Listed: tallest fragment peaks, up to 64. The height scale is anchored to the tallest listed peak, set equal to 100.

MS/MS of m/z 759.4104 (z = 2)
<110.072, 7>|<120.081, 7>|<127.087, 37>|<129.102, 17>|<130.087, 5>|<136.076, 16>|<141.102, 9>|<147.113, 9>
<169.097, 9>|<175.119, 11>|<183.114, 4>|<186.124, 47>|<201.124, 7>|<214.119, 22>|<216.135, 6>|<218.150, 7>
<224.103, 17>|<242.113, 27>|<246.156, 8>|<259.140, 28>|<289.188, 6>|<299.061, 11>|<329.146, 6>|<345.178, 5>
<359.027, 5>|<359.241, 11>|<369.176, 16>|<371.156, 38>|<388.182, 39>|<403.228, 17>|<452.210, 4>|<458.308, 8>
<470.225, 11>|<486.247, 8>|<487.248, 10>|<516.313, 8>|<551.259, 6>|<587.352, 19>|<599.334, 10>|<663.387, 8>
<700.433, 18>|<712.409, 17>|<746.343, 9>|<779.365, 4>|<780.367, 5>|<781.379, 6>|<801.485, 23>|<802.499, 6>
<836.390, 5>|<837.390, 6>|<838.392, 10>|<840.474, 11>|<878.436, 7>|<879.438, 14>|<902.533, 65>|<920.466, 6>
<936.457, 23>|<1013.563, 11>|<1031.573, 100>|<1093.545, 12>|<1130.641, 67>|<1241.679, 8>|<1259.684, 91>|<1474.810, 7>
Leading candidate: SK(carb)EVETTIEVLAR
Posterior probability: 0.85
Alternatives: another sequence or form 0.15
Modifications: carbamylation on K2
Elemental formula: C64H112N18O24
Error: -2.3 ppm
Precursor neutral mass: 1516.806 Da
Residues whose order the peaks leave open: S1-K2
Peak labels:
1031.573 y9
1259.684 y11
1130.641 y10
902.533 y8
388.182 b3
371.156 b3-NH3
259.140 b2
242.113 b2-NH3
801.485 y7
587.352 y5
700.433 y6
1013.563 y9-H2O
359.241 y3
470.225 b4-NH3
175.119 y1
487.248 b4
458.308 y4
1241.679 y11-H2O
246.156 y2

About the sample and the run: The sample is from Pseudomonas aeruginosa BWHPSA046. Sample details: strain: PAO1; material: total cell lysate; extract: streptavidin enrichment of desthiobiotin-clicked proteins. Peptides were generated by digestion with trypsin. The instrument was Q Exactive Plus. The software merged each recognised isotope cluster into one peak at charge 1.